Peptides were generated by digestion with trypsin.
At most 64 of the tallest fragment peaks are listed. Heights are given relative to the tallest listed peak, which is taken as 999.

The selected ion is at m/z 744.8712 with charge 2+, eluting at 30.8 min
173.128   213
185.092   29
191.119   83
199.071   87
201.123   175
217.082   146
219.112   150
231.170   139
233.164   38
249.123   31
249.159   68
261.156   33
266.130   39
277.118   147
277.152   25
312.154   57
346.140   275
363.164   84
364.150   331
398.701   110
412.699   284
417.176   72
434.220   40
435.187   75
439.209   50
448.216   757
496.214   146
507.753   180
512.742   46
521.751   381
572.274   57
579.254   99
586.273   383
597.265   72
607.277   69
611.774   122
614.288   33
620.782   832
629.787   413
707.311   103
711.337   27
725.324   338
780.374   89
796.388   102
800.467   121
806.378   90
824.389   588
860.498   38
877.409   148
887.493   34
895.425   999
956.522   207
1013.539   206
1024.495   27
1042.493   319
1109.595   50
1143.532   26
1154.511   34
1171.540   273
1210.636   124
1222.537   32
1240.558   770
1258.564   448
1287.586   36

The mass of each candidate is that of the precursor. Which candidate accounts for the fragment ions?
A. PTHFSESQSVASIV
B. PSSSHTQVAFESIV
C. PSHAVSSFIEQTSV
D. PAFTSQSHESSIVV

B. Matches among the b and y ions: 5 for A, 16 for B, 2 for C and 0 for D.

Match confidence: very high
Labelled peaks: internal SI-CO (173.128); b(2) (185.092); internal AF-CO (191.119); internal ES-H2O (199.071); internal SI (201.123); internal ES (217.082); internal AF (219.112); y(2) (231.170); internal FE-CO (249.123); internal FE (277.118); internal FES-H2O (346.140); b(7)++ (363.164); internal FES (364.150); b(8)++ (412.699); internal AFES (435.187); b(9)-H2O++ (439.209); b(9)++ (448.216); b(5) (496.214); b(10)-H2O++ (512.742); b(10)++ (521.751); b(6)-H2O (579.254); b(11)++ (586.273); b(6) (597.265); b(12)-H2O++ (620.782); b(12)++ (629.787); b(7)-H2O (707.311); b(7) (725.324); b(8)-H2O (806.378); b(8) (824.389); b(9)-H2O (877.409); b(9) (895.425); b(10) (1042.493); b(11)-NH3 (1154.511); b(11) (1171.540); b(12)-H2O (1240.558); b(12) (1258.564)